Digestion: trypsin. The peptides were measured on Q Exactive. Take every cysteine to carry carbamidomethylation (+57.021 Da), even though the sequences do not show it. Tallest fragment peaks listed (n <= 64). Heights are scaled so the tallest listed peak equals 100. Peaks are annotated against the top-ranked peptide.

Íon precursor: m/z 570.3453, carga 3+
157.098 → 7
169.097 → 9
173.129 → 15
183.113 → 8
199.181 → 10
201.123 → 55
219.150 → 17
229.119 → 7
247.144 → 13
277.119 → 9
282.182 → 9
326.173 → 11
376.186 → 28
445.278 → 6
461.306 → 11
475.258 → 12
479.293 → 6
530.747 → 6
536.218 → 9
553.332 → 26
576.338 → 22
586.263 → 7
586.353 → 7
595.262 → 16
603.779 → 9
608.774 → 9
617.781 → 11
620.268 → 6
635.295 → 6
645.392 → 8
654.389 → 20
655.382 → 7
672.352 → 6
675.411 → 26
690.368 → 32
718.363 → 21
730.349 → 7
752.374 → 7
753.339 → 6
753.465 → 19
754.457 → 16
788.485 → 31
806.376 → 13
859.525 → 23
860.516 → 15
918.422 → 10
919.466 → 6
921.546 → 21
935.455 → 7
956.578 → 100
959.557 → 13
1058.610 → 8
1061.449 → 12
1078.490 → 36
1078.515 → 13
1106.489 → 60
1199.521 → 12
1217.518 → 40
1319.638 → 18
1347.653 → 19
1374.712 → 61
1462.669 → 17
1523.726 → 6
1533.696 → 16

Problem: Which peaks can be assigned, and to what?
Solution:
- a2, 173.129
- b2-H2O, 183.113
- b2, 201.123
- PAI internal, 282.182
- PLD internal, 326.173
- y4, 461.306
- y5, 576.338
- b6, 654.389
- y6, 675.411
- b7, 753.465
- y7, 788.485
- y8, 859.525
- b9, 921.546
- y9, 956.578

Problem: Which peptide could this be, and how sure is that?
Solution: SIKPLDVPAIVDSVKK
How sure: confident
Other candidates: none